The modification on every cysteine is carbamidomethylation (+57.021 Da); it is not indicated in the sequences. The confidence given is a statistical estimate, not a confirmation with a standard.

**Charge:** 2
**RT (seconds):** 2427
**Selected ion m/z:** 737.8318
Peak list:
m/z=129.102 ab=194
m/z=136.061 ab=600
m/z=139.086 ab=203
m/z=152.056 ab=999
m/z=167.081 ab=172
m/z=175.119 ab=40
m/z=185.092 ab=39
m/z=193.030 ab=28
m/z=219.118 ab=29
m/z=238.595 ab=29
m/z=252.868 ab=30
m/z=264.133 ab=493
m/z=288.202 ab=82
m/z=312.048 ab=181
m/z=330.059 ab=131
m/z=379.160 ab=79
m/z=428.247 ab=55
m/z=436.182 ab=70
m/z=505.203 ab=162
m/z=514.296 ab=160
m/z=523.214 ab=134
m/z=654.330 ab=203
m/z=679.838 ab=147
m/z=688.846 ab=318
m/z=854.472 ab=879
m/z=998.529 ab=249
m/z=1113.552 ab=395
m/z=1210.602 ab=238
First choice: S[Phospho]PPDGSPAATPEIR, 0.99
Modified residues: phosphorylation on S1 | Molecular formula: C59H96N17O25P | Calculated mass: 1473.6501 Da | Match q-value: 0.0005 | Protein match: Myc box-dependent-interacting protein 1 (BIN1, O00499) | Organism: Homo sapiens | Peptide ends: one end was not made by the enzyme | Stretches of unproven order: G5-S6, P7-T10, P11-E12
Peaks accounted for: y1 (175.119), y2 (288.202), y4 (514.296), y8 (854.472), y10 (998.529), y11 (1113.552), y12 (1210.602), y13(2+) (654.330), b2-98 (167.081), b3-98 (264.133), b4-98 (379.160), b5-98 (436.182), b6-98 (523.214), p-98(2+) (688.846), internal-SP (185.092)

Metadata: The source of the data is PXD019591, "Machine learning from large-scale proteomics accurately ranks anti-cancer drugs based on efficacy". The sample was prepared from Homo sapiens. Conditions of this sample: material: cancer cell line. Digestion protease: trypsin. MS instrument: Q Exactive Plus.